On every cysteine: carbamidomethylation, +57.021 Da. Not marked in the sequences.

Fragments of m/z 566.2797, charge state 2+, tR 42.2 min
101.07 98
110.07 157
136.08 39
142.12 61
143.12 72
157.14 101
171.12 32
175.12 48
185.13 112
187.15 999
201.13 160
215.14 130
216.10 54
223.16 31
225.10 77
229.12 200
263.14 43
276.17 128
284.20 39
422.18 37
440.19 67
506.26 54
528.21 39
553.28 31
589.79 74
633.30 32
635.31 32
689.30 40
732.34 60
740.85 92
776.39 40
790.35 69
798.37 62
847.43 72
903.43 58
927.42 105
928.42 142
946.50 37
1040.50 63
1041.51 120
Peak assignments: 263.14 (y2) | 689.30 (y6) | 790.35 (y7) | 903.43 (y8) | 229.12 (b2) | 201.13 (a2) | 110.07 (imm(H))
Matches:
* VEITSDSHPF - fairly high, 90%
PTMs: none | Theoretical neutral mass: 1130.5244 Da | Explained intensity: 19% | Cleavages seen: 4 of 9 | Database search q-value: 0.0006

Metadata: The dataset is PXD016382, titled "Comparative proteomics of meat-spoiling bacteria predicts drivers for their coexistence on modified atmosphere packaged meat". The protein sample was treated with trypsin for digestion. Fragmentation: HCD; instrument: Q Exactive HF-X.